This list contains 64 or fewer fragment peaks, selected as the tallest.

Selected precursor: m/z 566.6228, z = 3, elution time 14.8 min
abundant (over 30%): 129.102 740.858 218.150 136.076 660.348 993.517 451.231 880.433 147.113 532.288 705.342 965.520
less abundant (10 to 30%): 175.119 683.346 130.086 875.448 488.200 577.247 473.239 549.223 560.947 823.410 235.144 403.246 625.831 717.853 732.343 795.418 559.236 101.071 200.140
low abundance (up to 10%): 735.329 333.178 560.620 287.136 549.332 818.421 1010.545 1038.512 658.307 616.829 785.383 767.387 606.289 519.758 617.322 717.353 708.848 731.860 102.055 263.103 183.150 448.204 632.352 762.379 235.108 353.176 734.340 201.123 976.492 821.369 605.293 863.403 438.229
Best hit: RFVEQYGIKEDDAK
Posterior probability: 99%
Modifications: none
Calculated mass: 1696.8420 Da
Bond coverage: 11 of 13
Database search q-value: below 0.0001
Protein match: Aspartyl/glutamyl-tRNA(Asn/Gln) amidotransferase subunit B (gatB, P61350)
Protein positions: 291-304
Neutral mass: 1696.847 Da
Fragment assignments:
* 101.071 = imm Q
* 102.055 = imm E
* 129.102 = y1-H2O
* 130.086 = y1-NH3
* 136.076 = imm Y
* 147.113 = y1
* 200.140 = y2-H2O
* 201.123 = y2-NH3
* 218.150 = y2
* 333.178 = y3
* 353.176 = y6²⁺
* 403.246 = b3
* 438.229 = y8²⁺
* 448.204 = y4
* 488.200 = internal KEDD
* 519.758 = y9²⁺
* 532.288 = b4
* 559.236 = y5-H2O
* 560.620 = prec-H2O³⁺
* 560.947 = prec-NH3³⁺
* 577.247 = y5
* 616.829 = b10-H2O²⁺
* 617.322 = b10-NH3²⁺
* 625.831 = b10²⁺
* 632.352 = a5
* 660.348 = b5
* 683.346 = b11²⁺
* 705.342 = y6
* 731.860 = b12-H2O²⁺
* 732.343 = b12-NH3²⁺
* 740.858 = b12²⁺
* 762.379 = y13-H2O²⁺
* 795.418 = a6
* 818.421 = y7
* 823.410 = b6
* 863.403 = b7-NH3
* 875.448 = y8
* 880.433 = b7
* 965.520 = a8
* 976.492 = b8-NH3
* 993.517 = b8
* 1038.512 = y9

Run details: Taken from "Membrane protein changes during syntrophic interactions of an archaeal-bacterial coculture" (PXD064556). Species listed for the study: Nitratidesulfovibrio vulgaris str. Hildenborough and Methanococcus maripaludis S2. Conditions of this sample: treatment: monoculture; material: whole cells; medium: CCMA medium, anaerobic, 37 °C; time: stationary phase. The peptides result from digestion with trypsin. How were the spectra acquired? On Orbitrap Exploris 480, using HCD.